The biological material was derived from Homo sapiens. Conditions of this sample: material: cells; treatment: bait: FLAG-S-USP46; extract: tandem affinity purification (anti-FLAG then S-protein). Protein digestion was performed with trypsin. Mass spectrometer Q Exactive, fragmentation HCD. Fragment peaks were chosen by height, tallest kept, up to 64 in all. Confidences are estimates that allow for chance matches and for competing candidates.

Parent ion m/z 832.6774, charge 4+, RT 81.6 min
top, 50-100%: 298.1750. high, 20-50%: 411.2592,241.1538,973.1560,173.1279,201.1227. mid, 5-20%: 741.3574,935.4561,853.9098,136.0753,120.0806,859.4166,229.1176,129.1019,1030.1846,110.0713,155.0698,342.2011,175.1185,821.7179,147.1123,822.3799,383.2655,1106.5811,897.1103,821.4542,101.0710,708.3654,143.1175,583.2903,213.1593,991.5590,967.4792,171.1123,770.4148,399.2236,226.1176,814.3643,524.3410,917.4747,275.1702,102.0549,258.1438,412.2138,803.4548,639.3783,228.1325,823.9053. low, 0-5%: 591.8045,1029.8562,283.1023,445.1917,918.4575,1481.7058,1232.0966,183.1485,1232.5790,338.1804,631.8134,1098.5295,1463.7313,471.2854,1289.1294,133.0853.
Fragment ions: imm(Q) at 101.0710 | imm(E) at 102.0549 | imm(H) at 110.0713 | imm(F) at 120.0806 | y_1-H2O at 129.1019 | internal-GI-CO at 143.1175 | y_1 at 147.1123 | internal-GI at 171.1123 | internal-LD-CO at 201.1227 | a_2 at 213.1593 | internal-PQ at 226.1176 | internal-LD at 229.1176 | b_2 at 241.1538 | y_2-NH3 at 258.1438 | y_2 at 275.1702 | b_3 at 298.1750 | internal-ILD at 342.2011 | a_4 at 383.2655 | internal-GILD at 399.2236 | b_4 at 411.2592 | b_5 at 524.3410 | y_10-NH3++ at 583.2903 | y_10++ at 591.8045 | b_6 at 639.3783 | y_13++ at 741.3574 | y_7 at 770.4148 | y_21+++ at 821.7179 | y_15++ at 853.9098 | y_22+++ at 859.4166 | y_23+++ at 897.1103 | y_8 at 917.4747 | y_24+++ at 935.4561 | y_25+++ at 973.1560 | y_27+++ at 1029.8562 | y_27+++ M+1 at 1030.1846 | y_21++ at 1232.0966 | y_13 at 1481.7058
ID: [Formyl]-LVGILDILDEENRLPQPSDQHFTSAVHQK
Estimated probability: 0.90
Molecular formula: C146H231N41O48; Calculated mass: 3326.6895 Da; Precursor mass error: -2.7 ppm; Explained intensity: 73%; Backbone bonds with an ion: 14 of 28; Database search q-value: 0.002; Protein match: Unconventional myosin-VI (MYO6, Q9UM54); Protein positions: 522-550; Taxon: Homo sapiens; Measured neutral mass: 3326.680 Da; Residues whose order the peaks leave open: L1-V2, D9-L14, P15-Q16, P17-D19, Q20-H21, T23-H27